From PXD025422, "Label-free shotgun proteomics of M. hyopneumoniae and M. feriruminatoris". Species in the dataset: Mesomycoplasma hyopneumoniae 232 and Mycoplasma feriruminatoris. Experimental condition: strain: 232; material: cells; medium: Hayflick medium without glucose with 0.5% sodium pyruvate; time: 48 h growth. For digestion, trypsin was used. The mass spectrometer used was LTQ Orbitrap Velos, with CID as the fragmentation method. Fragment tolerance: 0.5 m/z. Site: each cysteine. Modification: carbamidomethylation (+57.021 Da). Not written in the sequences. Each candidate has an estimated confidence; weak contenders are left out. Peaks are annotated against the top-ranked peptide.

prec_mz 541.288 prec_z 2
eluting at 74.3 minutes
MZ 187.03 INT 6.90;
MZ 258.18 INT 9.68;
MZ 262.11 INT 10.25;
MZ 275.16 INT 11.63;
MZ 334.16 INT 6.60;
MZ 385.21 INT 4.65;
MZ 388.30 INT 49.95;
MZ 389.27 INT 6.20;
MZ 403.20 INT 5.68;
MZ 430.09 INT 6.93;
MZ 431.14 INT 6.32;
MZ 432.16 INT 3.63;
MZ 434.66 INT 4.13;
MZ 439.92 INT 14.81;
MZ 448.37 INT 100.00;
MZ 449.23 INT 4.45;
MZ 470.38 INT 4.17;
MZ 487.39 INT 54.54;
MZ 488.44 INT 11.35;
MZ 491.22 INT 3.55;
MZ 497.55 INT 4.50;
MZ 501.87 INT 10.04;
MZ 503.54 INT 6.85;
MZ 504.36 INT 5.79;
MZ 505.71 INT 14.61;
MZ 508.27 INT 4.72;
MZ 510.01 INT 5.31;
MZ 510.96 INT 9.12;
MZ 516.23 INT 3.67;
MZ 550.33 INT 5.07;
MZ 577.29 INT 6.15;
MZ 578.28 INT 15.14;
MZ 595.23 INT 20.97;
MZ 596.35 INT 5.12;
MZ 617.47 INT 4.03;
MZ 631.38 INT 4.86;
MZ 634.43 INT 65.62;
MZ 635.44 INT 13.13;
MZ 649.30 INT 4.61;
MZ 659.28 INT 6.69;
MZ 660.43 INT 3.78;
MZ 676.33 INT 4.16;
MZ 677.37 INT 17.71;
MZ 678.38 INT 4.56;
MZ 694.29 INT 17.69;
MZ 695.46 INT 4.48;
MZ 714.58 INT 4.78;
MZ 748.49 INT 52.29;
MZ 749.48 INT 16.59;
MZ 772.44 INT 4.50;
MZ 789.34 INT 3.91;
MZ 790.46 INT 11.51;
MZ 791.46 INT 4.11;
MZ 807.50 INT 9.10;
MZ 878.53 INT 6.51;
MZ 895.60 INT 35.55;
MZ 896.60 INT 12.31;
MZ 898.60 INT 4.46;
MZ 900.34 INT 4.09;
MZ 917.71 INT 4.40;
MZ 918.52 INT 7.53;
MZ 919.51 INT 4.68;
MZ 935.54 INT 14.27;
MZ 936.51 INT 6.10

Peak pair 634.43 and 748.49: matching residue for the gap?
Difference 114.06, in line with asparagine (N) (residue mass 114.04).

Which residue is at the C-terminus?
K (lysine).

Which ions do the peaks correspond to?
y2 +QK (275.16); y3 +L (388.30); y4 +V (487.39); y5 +F (634.43); y6 +N (748.49); y7 +F (895.60); y8^2+ +D (505.71); b2 +AD (187.03); b3 +F (334.16); b5 +NF (595.23); b6 +V (694.29); b7 +L (807.50); b8 +Q (935.54); y2-NH3 (258.18); y4-NH3 (470.38); y5-NH3 (617.47); y7-NH3 (878.53); b5-H2O (577.29); b5-NH3 (578.28); b6-H2O (676.33); b6-NH3 (677.37); b7-NH3 (790.46); b8-NH3 (918.52); y7^2+ or b4 (448.37); y3 isotope (389.27); y4 isotope (488.44); b5 isotope (596.35); y5 isotope (635.44); b6-NH3 isotope (678.38); b6 isotope (695.46); y6 isotope (749.48); b7-NH3 isotope (791.46); y7 isotope (896.60); b8-NH3 isotope (919.51); b8 isotope (936.51)

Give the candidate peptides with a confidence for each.
ADFNFVLQK (99%)

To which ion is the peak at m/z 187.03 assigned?
The signal at m/z 187.03 is annotated b2: the first 2 residues (AD), charge 1+.